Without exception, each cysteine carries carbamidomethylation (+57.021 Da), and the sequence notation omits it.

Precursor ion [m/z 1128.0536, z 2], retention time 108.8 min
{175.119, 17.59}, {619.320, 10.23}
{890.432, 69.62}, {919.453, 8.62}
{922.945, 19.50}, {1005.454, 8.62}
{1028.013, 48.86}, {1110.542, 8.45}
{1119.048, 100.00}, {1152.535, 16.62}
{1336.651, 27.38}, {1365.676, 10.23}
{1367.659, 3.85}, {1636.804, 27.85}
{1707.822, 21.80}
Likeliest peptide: EAPLHASNVAIFN(deam)GETNKADR
Posterior probability: 90%
Backbone bonds with an ion: 9 of 20
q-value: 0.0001
Residues the ladder does not order: E1-A2, P3-L4, S7-V9, A10-I11, G14-D20
Interpreted peaks:
- y1, 175.119
- b6, 619.320
- y8, 890.432
- b9, 919.453
- y17++, 922.945
- y9, 1005.454
- y19++, 1028.013
- precursor-H2O++, 1119.048
- y10, 1152.535
- y12, 1336.651
- b13, 1365.676
- y15, 1636.804
- y16, 1707.822

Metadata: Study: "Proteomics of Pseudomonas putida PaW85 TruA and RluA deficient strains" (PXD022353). Sample origin: Pseudomonas putida KT2440. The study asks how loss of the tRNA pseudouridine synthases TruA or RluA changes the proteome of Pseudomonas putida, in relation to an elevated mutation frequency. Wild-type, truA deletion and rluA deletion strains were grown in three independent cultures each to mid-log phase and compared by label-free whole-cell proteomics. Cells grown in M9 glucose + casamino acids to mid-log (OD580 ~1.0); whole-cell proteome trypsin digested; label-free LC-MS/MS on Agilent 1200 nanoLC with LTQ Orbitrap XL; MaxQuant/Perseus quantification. The sample: strain: PaW85 (KT2440 isogenic); material: whole cells; genotype: truA deletion; medium: M9 glucose + casamino acids; time: mid-log phase. Protease for the digest: trypsin. What were the spectra measured on? LTQ Orbitrap XL.